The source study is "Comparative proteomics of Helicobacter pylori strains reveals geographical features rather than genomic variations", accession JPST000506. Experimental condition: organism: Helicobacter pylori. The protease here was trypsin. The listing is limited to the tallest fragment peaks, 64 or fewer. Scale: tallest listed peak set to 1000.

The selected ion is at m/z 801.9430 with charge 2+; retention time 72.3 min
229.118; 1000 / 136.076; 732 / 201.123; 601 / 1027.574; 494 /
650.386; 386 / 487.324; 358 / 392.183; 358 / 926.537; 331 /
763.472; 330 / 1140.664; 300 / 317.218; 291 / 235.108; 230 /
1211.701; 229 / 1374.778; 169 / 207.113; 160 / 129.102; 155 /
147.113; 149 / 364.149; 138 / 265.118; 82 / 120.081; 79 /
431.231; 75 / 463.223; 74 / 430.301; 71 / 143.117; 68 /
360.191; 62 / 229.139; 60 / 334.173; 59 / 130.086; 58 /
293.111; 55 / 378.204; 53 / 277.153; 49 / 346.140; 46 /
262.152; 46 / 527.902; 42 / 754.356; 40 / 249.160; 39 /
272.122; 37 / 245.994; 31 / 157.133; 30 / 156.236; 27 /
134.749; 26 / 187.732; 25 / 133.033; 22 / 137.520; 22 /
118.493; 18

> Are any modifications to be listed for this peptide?
No, nothing to report.

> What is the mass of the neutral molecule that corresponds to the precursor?
1601.871 Da; that is (m/z − 1.00728) times 2.

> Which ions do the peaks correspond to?
147.113  y1 +K
317.218  y3 +GL
430.301  y4 +I
487.324  y5 +G
650.386  y6 +Y
763.472  y7 +I
926.537  y8 +Y
1027.574  y9 +T
1140.664  y10 +L
1211.701  y11 +A
1374.778  y12 +Y
229.118  b2 +VE
392.183  b3 +Y
463.223  b4 +A
129.102  y1-H2O
130.086  y1-NH3
201.123  a2
207.113  internal-YA-CO
235.108  internal-YA
249.160  internal-YI-CO
265.118  internal-TY
277.153  internal-YI
293.111  internal-EY
334.173  internal-IYG
346.140  internal-EYA-H2O
360.191  internal-LTY-H2O
364.149  internal-EYA
378.204  internal-LTY
136.076  Y immonium

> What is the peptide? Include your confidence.
VEYALTYIYGIGLK
Estimated confidence: secure
Lower-ranked matches: nothing close

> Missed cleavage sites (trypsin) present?
Missed sites: 0.

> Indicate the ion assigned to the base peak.
m/z 229.118 corresponds to b2, i.e. the first 2 residues (VE), charge 1+.

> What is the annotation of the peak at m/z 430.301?
The ion y4 gives the peak at m/z 430.301; it corresponds to the last 4 residues (IGLK), charge 1+.

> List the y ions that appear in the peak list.
y1, y3, y4, y5, y6, y7, y8, y9, y10, y11 and y12.